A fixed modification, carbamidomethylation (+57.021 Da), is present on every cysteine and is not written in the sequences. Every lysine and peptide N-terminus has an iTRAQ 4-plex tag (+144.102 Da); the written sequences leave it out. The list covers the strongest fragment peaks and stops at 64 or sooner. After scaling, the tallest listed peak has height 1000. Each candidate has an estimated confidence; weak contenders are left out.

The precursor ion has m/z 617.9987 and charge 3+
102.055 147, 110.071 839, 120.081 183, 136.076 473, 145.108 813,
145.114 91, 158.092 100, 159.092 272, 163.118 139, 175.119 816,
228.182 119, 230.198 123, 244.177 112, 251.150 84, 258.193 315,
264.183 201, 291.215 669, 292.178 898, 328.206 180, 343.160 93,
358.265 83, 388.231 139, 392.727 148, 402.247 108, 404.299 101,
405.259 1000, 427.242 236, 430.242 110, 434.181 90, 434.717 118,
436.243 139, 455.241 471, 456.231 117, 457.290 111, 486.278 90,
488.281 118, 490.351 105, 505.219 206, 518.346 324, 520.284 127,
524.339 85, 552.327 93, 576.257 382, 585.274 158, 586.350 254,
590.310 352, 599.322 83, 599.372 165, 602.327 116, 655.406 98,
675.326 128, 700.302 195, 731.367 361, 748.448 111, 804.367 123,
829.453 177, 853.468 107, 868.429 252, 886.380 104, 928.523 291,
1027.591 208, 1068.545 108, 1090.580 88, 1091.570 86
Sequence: LFLHESIHNEVVDR
Confidence: 0.99
Precursor mass error: -1.0 ppm; Bond coverage: 10 of 13; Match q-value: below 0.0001; Protein: Alpha-aminoadipic semialdehyde dehydrogenase (Aldh7a1, Q9DBF1); Position in protein: 336-349; Taxon: Mus musculus; Observed mass: 1850.974 Da; Order taken from the database: N9-E10, V11-D13
Marked peaks: 405.259 -> b2, 110.071 -> imm H, 175.119 -> y1, 145.108 -> intact tag, 731.367 -> y6, 518.346 -> b3, 258.193 -> b1, 868.429 -> y7, 427.242 -> b6-H2O^2, 120.081 -> imm F, 328.206 -> b4^2, 392.727 -> b5^2, 102.055 -> imm E, 436.243 -> b6^2, 230.198 -> a1, 488.281 -> y4, 434.717 -> y7^2, 1068.545 -> y9, 853.468 -> b6-H2O, 490.351 -> a3, 158.092 -> y1-NH3, 655.406 -> b4, 343.160 -> int NEV

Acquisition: The sample was obtained from Mus musculus. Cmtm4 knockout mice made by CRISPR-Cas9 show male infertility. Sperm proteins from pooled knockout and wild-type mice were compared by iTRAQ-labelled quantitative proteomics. Sample conditions: material: sperm; itraq mix: Cmtm4 knockout and wild type. Protein cleavage by trypsin. Spectra were acquired on Q Exactive.